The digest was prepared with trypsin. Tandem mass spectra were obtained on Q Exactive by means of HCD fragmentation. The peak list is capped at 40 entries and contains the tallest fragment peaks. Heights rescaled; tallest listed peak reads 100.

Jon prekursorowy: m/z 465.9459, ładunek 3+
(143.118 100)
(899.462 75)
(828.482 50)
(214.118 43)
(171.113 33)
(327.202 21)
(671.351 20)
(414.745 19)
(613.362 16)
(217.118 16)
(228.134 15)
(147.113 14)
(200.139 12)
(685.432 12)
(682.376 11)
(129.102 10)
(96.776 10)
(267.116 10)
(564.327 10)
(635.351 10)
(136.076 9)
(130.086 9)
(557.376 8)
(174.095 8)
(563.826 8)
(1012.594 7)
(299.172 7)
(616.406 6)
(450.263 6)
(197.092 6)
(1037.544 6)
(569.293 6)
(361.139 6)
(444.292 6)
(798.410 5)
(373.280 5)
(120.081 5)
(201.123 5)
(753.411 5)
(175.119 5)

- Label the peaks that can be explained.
  - 147.113: y1
- 373.280: y3
- 616.406: y5
- 828.482: y7
- 414.745: y7^2+
- 450.263: y8^2+
- 1012.594: y9
- 563.826: y10^2+
- 613.362: y11^2+
- 171.113: b2
- 129.102: y1-18
- 130.086: y1-17
- 143.118: a2
- 200.139: NL-28 internal
- 214.118: VN internal
- 228.134: NL internal
- 299.172: NLA internal
- 327.202: VNL internal
- 569.293: PDKDL internal
- 682.376: PDKDLL internal
- 564.327: y10^2+ iso1

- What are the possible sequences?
  AVVNLAPDKDLLK, 99%